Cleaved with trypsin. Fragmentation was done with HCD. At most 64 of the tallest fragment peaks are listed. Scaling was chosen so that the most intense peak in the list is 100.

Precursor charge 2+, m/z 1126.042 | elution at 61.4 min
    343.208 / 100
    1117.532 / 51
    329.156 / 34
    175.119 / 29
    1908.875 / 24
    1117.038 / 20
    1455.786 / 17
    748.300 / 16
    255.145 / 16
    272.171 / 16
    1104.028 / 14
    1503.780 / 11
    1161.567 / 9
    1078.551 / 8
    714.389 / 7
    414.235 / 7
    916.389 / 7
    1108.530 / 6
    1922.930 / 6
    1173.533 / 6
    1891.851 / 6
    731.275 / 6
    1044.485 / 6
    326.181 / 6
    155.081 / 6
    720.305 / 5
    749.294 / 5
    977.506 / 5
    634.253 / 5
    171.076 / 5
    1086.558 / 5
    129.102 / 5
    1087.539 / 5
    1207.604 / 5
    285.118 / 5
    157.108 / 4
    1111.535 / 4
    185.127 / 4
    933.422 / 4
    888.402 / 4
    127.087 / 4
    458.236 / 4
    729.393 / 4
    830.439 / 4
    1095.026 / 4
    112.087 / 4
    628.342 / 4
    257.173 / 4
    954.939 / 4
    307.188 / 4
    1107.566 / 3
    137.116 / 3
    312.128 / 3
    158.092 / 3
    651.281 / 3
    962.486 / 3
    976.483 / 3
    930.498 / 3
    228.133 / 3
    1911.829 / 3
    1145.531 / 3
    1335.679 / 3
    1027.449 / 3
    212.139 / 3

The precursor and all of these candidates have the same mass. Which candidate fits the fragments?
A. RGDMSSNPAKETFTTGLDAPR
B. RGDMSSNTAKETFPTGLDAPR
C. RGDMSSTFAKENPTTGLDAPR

A - RGDMSSNPAKETFTTGLDAPR. Counting the matched b and y ions gives 21 for A, 13 for B and 12 for C.

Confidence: confident
Fragment annotation: y3 (343.208); precursor-17(2+) (1117.532); b3 (329.156); y1 (175.119); b18 (1908.875); precursor-18(2+) (1117.038); b7 (748.300); y2-17 (255.145); y2 (272.171); y14 (1503.780); y10 (1078.551); b9 (916.389); y18 (1922.930); b11 (1173.533); b18-17 (1891.851); b7-17 (731.275); b10 (1044.485); y3-17 (326.181); a7 (720.305); y9 (977.506); b6 (634.253); y11 (1207.604); y1-18 (157.108); a9 (888.402); y4 (458.236); y7 (729.393); y8 (830.439); immonium R-17 (112.087); y6 (628.342); b18(2+) (954.939); b3-17 (312.128); y1-17 (158.092); a11 (1145.531); y12 (1335.679); b10-17 (1027.449)